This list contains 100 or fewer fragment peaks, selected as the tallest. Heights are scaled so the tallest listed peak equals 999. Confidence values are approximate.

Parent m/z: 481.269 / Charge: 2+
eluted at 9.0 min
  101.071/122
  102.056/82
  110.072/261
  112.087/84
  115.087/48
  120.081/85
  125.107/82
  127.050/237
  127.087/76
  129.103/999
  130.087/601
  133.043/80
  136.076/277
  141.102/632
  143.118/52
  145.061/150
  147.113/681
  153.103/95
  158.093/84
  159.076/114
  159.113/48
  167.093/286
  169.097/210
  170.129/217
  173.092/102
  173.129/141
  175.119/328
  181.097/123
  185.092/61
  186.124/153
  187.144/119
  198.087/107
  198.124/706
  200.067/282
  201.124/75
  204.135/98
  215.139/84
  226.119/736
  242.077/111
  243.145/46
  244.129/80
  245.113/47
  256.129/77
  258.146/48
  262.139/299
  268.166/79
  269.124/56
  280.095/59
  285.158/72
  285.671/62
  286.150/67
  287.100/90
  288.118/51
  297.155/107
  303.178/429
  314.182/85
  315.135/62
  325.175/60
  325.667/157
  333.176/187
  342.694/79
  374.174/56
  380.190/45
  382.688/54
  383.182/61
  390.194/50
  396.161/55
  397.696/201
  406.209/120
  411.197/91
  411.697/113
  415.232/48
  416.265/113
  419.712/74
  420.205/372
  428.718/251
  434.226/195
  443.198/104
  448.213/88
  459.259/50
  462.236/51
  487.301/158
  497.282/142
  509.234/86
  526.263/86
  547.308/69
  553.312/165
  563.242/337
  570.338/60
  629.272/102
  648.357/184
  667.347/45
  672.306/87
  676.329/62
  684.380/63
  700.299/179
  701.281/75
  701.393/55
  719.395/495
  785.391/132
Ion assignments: y1 147.113, y2 262.139, y3 333.176, y4 434.226, y5 547.308, y6 648.357, y7 719.395, b2 243.145, b3 314.182, b4 415.232, y1-H2O 129.103, y1-NH3 130.087, y2-H2O 244.129, y2-NH3 245.113, b2-NH3 226.119, b3-NH3 297.155, int. TAD 288.118
Proposed peptide: NKATLTADK
Reliability: 85%
Next best: [Carbamidomethyl]-GKATLTADK (5%)
The fragments do not clearly separate these candidates.
PTMs: none
Calculated mass: 960.5240 Da
Bond coverage: 7 of 8
Observed mass: 960.523 Da
Stretches of unproven order: N1-K2

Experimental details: The sample was digested using trypsin. Mass spectrometer: Q Exactive HF. Fragmentation method: HCD.